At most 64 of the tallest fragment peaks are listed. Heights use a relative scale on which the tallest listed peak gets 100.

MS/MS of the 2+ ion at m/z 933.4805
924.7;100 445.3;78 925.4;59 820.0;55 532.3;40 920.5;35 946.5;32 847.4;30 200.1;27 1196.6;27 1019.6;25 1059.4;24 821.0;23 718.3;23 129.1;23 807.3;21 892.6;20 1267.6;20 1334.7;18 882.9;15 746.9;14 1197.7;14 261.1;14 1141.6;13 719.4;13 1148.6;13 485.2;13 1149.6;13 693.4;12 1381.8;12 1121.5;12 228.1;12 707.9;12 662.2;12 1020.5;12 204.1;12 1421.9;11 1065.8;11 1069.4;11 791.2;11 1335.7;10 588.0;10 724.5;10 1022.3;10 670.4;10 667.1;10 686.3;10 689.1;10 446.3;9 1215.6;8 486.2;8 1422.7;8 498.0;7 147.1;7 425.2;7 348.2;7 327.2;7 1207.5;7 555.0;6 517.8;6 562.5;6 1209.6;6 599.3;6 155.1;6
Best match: NIKENAHIVEWSPSGGK
Confidence: confident, 99%
Not ruled out: -
Monoisotopic mass: 1864.9432 Da | Share of listed intensity explained: 66% | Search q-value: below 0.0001 | Protein: p21-activated protein kinase-interacting protein 1 (Pak1ip1, Q9DCE5) | Residues: 162-178 | Taxon: Mus musculus | Neutral mass: 1864.946 Da | Residues the ladder does not order: N1-I2, K3-E4
Peaks accounted for: [(129.1, "y1-H2O+"), (147.1, "y1+"), (200.1, "a2+"), (204.1, "y2+"), (228.1, "b2+"), (261.1, "y3+"), (348.2, "y4+"), (445.3, "y5+"), (446.3, "y5+ 13C"), (485.2, "b4+"), (532.3, "y6+"), (599.3, "b5+"), (670.4, "b6+"), (718.3, "y7+"), (719.4, "y7+ 13C"), (807.3, "b7+"), (820.0, "y15++"), (847.4, "y8+"), (920.5, "b8+"), (924.7, "p-H2O++"), (946.5, "y9+"), (1019.6, "b9+"), (1020.5, "b9+ 13C"), (1059.4, "y10+"), (1148.6, "b10+"), (1196.6, "y11+"), (1197.7, "y11+ 13C"), (1267.6, "y12+"), (1334.7, "b11+"), (1335.7, "b11+ 13C"), (1381.8, "y13+")]

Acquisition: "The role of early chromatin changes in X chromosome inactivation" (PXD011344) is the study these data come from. The origin of the sample is Mus musculus. Sample conditions: strain: TX1072 female embryonic stem cell line or derived clone; material: embryonic stem cell nuclear extract; extract: anti-FLAG immunoprecipitation, on-bead digest. Proteolysis was carried out with trypsin. Fragmentation by HCD; spectra measured on Orbitrap Fusion. The fragment scans are low resolution (about ±0.5 m/z).